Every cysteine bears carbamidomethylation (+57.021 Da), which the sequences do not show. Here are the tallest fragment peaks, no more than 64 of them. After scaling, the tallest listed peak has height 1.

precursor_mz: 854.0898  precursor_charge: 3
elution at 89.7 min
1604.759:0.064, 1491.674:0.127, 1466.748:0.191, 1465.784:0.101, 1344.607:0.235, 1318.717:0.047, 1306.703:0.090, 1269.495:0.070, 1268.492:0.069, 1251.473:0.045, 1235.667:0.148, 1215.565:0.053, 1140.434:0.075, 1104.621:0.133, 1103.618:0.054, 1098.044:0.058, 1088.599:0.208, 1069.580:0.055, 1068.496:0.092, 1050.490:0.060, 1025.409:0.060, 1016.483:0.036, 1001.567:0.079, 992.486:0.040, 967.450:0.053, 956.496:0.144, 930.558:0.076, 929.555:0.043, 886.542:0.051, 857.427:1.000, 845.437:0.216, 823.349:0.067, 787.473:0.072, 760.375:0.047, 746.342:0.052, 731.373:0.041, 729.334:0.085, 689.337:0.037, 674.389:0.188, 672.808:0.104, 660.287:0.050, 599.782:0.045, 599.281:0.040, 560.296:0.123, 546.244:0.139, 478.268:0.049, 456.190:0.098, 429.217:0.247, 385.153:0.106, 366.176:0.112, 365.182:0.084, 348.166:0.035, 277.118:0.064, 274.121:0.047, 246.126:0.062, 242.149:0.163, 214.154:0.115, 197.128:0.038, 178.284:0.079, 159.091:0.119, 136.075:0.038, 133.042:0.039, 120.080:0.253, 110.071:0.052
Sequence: DLHPLFDETFEFLVPAEPCRK (firm, 99%)
Mods: only the fixed ones
Precursor error: +0.3 ppm
Intensity explained: 48%
Protein match: Protein unc-13 homolog D (UNC13D, Q70J99)
Location: 974-994
Species: Homo sapiens
Observed mass: 2559.248 Da
Fragment matches:
857.427 y7
120.080 imm(F)
429.217 y7^2
1344.607 b11
956.496 y8
1491.674 b12
560.296 y4
366.176 b3
672.808 b11^2
1068.496 b9
277.118 internal FE
1604.759 b13
1050.490 b9-18
1098.044 y18^2
1069.580 y9
1215.565 b10
967.450 b8
110.071 imm(H)
746.342 b12^2
760.375 y6
599.782 b10-18^2+i
599.281 b10-18^2
133.042 imm(C(cam))
197.128 internal VP
689.337 y5
348.166 b3-18

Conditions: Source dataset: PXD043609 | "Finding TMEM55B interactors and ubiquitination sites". Biological source: Homo sapiens. The study asks how the lysosomal protein TMEM55B coordinates cellular responses to oxidative stress. GFP-tagged TMEM55B (wild type or the PPXY-motif mutant P66A) was immunoprecipitated from U2OS cells treated with or without sodium arsenite, and the interactors and ubiquitination sites of TMEM55B were identified by mass spectrometry. Adenovirus-expressed TMEM55B-WT-GFP or P66A-GFP in U2OS cells, ±300 µM NaAsO2 for 2 h; GFP-Trap immunoprecipitation, SDS-PAGE gel bands, TCEP/chloroacetamide, chymotrypsin digestion; nanoLC (Ultimate 3000) on Orbitrap Fusion Lumos; Mascot/Proteome Discoverer label-free AUC. Conditions of this sample: strain: U2OS; material: cells; genotype: overexpression of TMEM55B-GFP; extract: GFP immunoprecipitation, gel bands. Instrument: Orbitrap Fusion Lumos; fragmentation: HCD.